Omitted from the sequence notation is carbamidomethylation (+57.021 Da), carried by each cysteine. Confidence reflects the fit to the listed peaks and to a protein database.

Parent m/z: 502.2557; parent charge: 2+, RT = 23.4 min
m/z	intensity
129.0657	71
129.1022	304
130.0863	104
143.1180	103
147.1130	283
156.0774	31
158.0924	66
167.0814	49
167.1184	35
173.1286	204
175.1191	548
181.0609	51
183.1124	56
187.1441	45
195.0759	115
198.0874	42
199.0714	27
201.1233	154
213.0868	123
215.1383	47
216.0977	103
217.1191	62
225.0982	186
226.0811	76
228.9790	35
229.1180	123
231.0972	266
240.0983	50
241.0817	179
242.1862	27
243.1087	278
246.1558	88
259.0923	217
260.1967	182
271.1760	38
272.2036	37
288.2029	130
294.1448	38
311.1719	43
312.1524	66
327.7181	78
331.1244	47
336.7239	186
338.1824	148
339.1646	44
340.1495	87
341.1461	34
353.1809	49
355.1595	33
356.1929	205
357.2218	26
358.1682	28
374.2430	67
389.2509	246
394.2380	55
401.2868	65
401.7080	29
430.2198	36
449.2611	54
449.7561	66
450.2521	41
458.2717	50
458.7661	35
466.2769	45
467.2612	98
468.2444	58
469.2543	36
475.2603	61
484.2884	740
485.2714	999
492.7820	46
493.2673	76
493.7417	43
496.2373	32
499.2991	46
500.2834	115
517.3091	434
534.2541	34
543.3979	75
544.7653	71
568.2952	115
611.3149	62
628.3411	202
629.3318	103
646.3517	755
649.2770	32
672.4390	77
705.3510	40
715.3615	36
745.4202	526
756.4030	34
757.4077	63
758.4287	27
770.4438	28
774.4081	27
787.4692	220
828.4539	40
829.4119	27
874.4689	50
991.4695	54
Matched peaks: {"y1": 175.12, "y2": 288.20, "y3": 389.25, "y4": 517.31, "y5": 646.35, "y6": 745.42, "y7": 874.47, "b2": 259.09, "y1-NH3": 158.09, "y2-NH3": 271.18, "y4-H2O": 499.30, "y4-NH3": 500.28, "y5-H2O": 628.34, "b2-H2O": 241.08, "b3-H2O": 340.15, "a2": 231.10, "precursor-NH3++": 493.74}
Best candidate: EEVEQTLR, 0.99
Modifications: none | Formula: C41H70N12O17 | Intensity explained: 33% | Backbone bonds with an ion: 7 of 7 | Stretches of unproven order: none

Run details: Experimental condition: organism: Metallosphaera javensis; material: whole cells; treatment: none (host monoculture). The sample was digested using trypsin. MS instrument: Orbitrap Exploris 480 | fragmentation: HCD.